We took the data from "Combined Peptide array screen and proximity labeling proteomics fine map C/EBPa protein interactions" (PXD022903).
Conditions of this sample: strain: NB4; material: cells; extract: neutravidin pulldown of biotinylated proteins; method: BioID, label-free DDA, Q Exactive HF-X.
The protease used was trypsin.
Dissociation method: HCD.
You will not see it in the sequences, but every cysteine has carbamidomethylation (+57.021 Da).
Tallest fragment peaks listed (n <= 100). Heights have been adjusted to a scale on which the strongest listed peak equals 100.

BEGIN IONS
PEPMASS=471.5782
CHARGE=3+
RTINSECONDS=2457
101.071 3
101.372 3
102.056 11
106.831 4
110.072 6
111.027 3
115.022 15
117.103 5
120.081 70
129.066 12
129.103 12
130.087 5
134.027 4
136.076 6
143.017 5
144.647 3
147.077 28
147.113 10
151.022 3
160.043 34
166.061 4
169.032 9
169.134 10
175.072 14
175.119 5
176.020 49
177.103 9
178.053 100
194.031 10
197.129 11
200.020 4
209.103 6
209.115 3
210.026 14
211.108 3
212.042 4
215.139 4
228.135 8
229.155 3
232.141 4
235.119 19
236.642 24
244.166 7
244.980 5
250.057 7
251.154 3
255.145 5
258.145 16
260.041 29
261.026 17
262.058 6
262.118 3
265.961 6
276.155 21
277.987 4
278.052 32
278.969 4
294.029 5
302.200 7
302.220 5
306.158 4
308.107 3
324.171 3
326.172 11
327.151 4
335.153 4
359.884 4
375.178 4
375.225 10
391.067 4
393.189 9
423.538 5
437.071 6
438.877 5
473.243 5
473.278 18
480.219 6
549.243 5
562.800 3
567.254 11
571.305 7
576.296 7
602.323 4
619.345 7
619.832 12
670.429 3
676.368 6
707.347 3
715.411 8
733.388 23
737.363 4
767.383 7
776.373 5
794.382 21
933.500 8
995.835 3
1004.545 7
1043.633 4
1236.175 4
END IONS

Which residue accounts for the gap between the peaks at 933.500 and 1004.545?
Taking the difference yields 71.045, in agreement with alanine (A), residue mass 71.037.

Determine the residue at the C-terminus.
K, lysine.

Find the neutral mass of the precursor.
It comes to 1411.713 Da, via (m/z − 1.00728) × 3.

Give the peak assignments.
120.081	immonium F
147.077	a_2+
236.642	y_4++
733.388	y_7+
276.155	y_2+
794.382	b_9+
258.145	y_2-H2O+
175.072	b_2+
129.103	y_1-H2O+
619.832	y_12++
326.172	int(PVE)
567.254	b_6+
102.056	immonium E
375.225	y_3+
147.113	y_1+
393.189	int(SPHA)
228.135	int(LGG)
933.500	y_9+
619.345	y_5+
1004.545	y_10+
571.305	y_11++
480.219	b_5+
110.072	immonium H
676.368	y_6+
776.373	b_9-H2O+
549.243	b_6-H2O+
473.243	int(FPVE)
130.087	y_1-NH3+
602.323	y_5-NH3+
737.363	b_8+
306.158	int(PHA)
262.118	int(GGF)

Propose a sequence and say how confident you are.
SSPHASLGGFPVEK - 0.99

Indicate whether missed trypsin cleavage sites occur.
None were missed.

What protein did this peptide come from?
Homeobox protein Hox-D13 (HOXD13, P35453), residues 153 to 166.

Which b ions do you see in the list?
b2, b5, b6, b8 and b9.

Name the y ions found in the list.
y1, y2, y3, y4, y5, y6, y7, y9, y10, y11 and y12.